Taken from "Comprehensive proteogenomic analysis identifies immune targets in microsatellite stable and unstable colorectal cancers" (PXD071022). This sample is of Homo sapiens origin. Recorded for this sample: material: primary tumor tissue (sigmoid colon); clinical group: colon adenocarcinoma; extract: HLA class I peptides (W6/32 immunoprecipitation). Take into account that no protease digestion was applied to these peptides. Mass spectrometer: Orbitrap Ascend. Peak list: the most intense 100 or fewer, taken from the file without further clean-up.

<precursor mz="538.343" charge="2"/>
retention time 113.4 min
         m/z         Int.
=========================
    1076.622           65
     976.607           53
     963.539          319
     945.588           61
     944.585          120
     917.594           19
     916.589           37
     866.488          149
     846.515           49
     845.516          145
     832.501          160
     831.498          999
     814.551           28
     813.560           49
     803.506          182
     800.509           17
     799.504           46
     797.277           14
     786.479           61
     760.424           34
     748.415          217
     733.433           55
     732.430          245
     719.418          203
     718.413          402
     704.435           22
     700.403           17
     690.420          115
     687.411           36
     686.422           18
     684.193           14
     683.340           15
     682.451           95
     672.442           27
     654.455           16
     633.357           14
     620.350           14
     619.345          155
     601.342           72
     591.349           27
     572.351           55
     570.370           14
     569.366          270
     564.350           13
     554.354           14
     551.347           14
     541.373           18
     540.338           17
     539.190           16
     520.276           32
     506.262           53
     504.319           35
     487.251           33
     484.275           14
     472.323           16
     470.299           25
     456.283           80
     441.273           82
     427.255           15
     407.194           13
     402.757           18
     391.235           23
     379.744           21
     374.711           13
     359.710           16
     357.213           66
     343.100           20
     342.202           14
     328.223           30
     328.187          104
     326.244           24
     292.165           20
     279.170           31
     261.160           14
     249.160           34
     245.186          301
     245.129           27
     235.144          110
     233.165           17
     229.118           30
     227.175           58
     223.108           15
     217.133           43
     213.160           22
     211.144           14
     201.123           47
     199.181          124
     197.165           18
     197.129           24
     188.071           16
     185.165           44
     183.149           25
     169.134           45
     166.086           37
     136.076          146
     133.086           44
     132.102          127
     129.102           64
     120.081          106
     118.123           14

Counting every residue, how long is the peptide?
A total of 9 residues.

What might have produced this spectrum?
VYKDLVLLL - secure

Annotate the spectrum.
132.102 y1, 245.186 y2, 976.607 y8, 391.235 b3, 506.262 b4, 619.345 b5, 718.413 b6, 359.710 b6 2+, 831.498 b7, 944.585 b8, 227.175 y2-H2O, 245.129 b2-H2O, 700.403 b6-H2O, 235.144 a2, 591.349 a5, 690.420 a6, 803.506 a7, 916.589 a8, 185.165 internal LV-CO, 201.123 internal DL-CO, 213.160 internal LV, 229.118 internal DL, 292.165 internal YK, 326.244 internal LVL, 328.187 internal DLV, 357.213 internal KDL, 407.194 internal YKD, 441.273 internal DLVL, 456.283 internal KDLV, 520.276 internal YKDL, 136.076 immonium Y, 620.350 b5 13C, 719.418 b6 13C, 832.501 b7 13C, 917.594 a8 13C, 945.588 b8 13C